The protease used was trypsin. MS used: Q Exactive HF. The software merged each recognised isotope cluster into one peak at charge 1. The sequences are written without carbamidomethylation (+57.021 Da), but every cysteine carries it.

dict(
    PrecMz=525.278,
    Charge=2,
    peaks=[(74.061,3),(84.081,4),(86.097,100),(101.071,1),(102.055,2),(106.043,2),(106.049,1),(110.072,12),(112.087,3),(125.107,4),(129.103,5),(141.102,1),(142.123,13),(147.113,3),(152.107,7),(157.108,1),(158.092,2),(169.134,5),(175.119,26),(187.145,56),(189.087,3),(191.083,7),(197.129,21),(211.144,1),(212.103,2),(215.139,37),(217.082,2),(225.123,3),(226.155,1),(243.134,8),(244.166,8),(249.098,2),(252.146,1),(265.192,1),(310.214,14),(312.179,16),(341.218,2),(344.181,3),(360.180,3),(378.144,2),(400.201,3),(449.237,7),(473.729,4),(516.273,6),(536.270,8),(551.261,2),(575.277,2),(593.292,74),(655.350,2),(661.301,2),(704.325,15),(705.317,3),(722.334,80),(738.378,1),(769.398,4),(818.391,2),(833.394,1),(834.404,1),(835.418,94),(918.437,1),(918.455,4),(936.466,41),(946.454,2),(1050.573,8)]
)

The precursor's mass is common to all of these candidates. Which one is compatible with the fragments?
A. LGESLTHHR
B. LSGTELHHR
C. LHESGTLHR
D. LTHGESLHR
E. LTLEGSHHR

Result: E, LTLEGSHHR. b and y ions that find a matching peak: 5 for A, 5 for B, 5 for C, 6 for D and 10 for E.

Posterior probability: 99%
Labelled peaks: immonium T at 74.06, immonium L/I at 86.10, immonium E at 102.06, immonium H at 110.07, immonium R-NH3 at 112.09, y(1)-H2O at 157.11, y(1)-NH3 at 158.09, y(1) at 175.12, a(2) at 187.15, b(2)-H2O at 197.13, b(2) at 215.14, LE-H2O internal at 225.12, LE internal at 243.13, b(3)-H2O at 310.21, y(2) at 312.18, TLE internal at 344.18, y(3) at 449.24, p-H2O^2+ at 516.27, y(4) at 536.27, y(5)-H2O at 575.28, y(5) at 593.29, y(6)-H2O at 704.33, y(6) at 722.33, b(7) at 738.38, y(7)-NH3 at 818.39, y(7) at 835.42, y(8)-H2O at 918.46, y(8) at 936.47